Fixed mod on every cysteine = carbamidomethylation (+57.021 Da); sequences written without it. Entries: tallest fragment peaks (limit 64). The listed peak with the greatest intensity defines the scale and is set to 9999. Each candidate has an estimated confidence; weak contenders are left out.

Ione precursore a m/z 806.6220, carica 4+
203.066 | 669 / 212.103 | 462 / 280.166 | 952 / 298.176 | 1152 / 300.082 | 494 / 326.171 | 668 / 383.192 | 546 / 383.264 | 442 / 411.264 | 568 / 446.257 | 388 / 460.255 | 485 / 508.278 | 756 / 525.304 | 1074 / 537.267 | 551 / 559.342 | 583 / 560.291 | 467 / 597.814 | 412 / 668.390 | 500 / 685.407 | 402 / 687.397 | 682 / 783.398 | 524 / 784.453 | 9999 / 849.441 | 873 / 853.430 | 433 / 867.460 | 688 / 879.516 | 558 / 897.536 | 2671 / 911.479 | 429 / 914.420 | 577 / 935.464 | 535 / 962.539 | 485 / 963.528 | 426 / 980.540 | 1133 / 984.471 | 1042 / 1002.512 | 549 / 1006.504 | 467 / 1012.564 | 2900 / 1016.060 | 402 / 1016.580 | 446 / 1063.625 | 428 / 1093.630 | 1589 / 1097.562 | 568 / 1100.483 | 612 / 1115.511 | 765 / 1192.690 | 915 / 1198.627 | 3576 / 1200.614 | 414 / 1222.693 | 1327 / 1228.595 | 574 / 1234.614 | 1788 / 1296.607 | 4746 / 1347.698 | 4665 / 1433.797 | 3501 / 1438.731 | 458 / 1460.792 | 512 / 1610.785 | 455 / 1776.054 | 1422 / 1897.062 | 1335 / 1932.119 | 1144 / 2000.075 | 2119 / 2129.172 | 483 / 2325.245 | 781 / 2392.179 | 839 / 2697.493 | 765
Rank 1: DSDDGPIMWVRPGEQMIPVADMPKS(ph)PFK
Reliability: 0.60
Other possibilities: -
Identified fragments:
- 914.420: y(7)
- 1100.483: y(9)
- 1296.607: y(11)
- 203.066: b(2)
- 460.255: y(4)-H3PO4
- 685.407: y(6)-H3PO4
- 383.192: y(6)-H2O++
- 1002.512: y(9)-H3PO4
- 1198.627: y(11)-H3PO4
- 300.082: b(3)-H2O

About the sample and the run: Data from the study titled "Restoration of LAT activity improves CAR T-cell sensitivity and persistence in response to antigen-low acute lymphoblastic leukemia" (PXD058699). Sample from Homo sapiens. Digestion enzyme: trypsin. Recorded on Q Exactive HF-X. Fragments with a clear isotope pattern were recalculated as singly charged ions.